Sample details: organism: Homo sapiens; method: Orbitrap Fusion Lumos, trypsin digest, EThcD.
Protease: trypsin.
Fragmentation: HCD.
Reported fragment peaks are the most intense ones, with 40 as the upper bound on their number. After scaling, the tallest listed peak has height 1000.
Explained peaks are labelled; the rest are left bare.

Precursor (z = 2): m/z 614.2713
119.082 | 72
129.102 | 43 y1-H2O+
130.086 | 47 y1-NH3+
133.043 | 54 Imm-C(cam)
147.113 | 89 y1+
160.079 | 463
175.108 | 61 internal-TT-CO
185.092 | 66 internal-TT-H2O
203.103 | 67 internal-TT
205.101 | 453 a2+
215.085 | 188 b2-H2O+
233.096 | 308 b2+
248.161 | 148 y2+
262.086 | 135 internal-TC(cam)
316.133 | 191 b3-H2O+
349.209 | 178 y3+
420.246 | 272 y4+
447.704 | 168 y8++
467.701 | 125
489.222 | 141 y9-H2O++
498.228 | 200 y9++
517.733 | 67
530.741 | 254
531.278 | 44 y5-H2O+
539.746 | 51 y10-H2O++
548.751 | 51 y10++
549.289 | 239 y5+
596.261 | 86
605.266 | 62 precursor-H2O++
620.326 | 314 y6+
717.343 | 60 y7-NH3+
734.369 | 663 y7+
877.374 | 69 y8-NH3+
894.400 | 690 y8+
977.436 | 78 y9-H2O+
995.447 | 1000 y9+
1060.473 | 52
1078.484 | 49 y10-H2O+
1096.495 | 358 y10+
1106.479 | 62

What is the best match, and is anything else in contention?
#1 MTTC(cam)NAEATTK 0.99

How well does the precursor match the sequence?
Error +0.8 ppm vs. calculated m/z 614.2708.

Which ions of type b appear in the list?
b2.

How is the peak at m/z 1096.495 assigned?
m/z 1096.495 is due to y10+, that is, the last 10 residues (TTCNAEATTK), charge 1+.